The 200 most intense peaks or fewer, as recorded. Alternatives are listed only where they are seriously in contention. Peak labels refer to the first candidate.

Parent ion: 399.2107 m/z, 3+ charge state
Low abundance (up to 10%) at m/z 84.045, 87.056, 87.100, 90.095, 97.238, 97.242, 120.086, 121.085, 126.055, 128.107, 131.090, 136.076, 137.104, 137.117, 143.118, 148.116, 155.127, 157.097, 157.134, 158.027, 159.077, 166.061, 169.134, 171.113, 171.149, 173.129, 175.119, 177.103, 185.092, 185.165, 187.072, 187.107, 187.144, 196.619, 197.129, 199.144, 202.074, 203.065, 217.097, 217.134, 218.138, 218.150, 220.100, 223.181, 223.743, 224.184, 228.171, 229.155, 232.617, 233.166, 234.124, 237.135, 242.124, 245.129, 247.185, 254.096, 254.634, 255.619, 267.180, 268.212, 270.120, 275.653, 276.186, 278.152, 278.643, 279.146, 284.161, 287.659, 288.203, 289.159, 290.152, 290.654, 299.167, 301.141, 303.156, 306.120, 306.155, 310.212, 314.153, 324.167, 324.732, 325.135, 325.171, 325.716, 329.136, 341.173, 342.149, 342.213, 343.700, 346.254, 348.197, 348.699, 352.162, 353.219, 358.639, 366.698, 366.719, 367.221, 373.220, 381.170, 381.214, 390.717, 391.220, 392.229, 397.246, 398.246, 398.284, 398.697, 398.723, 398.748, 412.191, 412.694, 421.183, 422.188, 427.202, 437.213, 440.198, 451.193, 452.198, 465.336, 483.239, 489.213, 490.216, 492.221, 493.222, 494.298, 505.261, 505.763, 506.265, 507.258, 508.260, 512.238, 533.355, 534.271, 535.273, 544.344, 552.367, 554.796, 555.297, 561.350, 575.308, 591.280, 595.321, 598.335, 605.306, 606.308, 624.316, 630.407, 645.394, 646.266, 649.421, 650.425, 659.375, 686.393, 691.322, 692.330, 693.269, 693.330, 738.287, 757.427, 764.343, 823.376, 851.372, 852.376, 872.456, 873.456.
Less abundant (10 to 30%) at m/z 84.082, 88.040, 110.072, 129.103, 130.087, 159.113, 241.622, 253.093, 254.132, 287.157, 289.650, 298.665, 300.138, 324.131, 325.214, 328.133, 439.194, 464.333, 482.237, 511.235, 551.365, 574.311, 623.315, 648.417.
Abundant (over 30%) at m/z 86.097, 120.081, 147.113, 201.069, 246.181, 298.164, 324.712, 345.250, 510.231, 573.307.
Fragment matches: 147.113 [y1 +K]; 246.181 [y2 +V]; 345.250 [y3 +V]; 173.129 [y3^2+]; 573.307 [y4 +C(nem)]; 287.157 [y4^2+]; 686.393 [y5 +L]; 343.700 [y5^2+]; 757.427 [y6 +A]; 872.456 [y7 +D]; 505.261 [y8^2+ +H]; 554.796 [y9^2+ +V]; 187.107 [b2 +SV]; 324.167 [b3 +H]; 439.194 [b4 +D]; 220.100 [b4^2+]; 510.231 [b5 +A]; 255.619 [b5^2+]; 623.315 [b6 +L]; 851.372 [b7 +C(nem)]; 129.103 [y1-H2O]; 130.087 [y1-NH3]; 228.171 [y2-H2O]; 229.155 [y2-NH3]; 555.297 [y4-H2O]; 278.643 [y4-NH3^2+]; 306.155 [b3-H2O]; 421.183 [b4-H2O]; 492.221 [b5-H2O]; 605.306 [b6-H2O]; 303.156 [b6-H2O^2+]; 159.113 [a2]; 482.237 [a5]; 595.321 [a6]; 823.376 [a7]; 159.077 [int DA-CO]; 171.149 [int VV-CO]; 187.072 [int DA]; 199.144 [int VV]; 237.135 [int VH]; 253.093 [int HD]; 300.138 [int C(nem)V-CO]; 314.153 [int LC(nem)-CO]; 324.131 [int HDA]; 328.133 [int C(nem)V]; 342.149 [int LC(nem)]; 352.162 [int VHD]; 427.202 [int C(nem)VV]; 437.213 [int HDAL]; 84.082 [imm K-NH3]; 86.097 [imm L/I]; 88.040 [imm D]; 110.072 [imm H]; 87.100 [imm L/I isotope]; 131.090 [y1-NH3 isotope]; 148.116 [y1 isotope]; 247.185 [y2 isotope]; 254.096 [int HD isotope]; 279.146 [y4-NH3^2+ isotope]; 287.659 [y4^2+ isotope]; 301.141 [int C(nem)V-CO isotope]; 329.136 [int C(nem)V isotope]; 346.254 [y3 isotope]; 422.188 [b4-H2O isotope]; 440.198 [b4 isotope]; 483.239 [a5 isotope]; 493.222 [b5-H2O isotope]; 505.763 [y8^2+ isotope]; 506.265 [y8^2+ 2nd isotope]; 511.235 [b5 isotope]; 512.238 [b5 2nd isotope]; 574.311 [y4 isotope]; 606.308 [b6-H2O isotope]; 624.316 [b6 isotope]; 852.376 [b7 isotope]; 873.456 [y7 isotope]
Likeliest peptide: SVHDALC(nem)VVK - almost certain
Mods: N-ethylmaleimide on C7
Molecular formula: C52H86N14O16S
Error: +3.0 ppm
Bond coverage: 9 of 9
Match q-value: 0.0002
Organism: Drosophila melanogaster

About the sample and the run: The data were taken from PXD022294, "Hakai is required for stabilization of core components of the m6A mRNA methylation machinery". Organism of origin: Drosophila melanogaster. The sample: strain: S2R+; material: cells; silac mix: Hakai knockdown (heavy) vs lacZ control knockdown (light), forward. Digestion was done with trypsin. Mass spectrometer: Q Exactive Plus. Fragmentation method: HCD.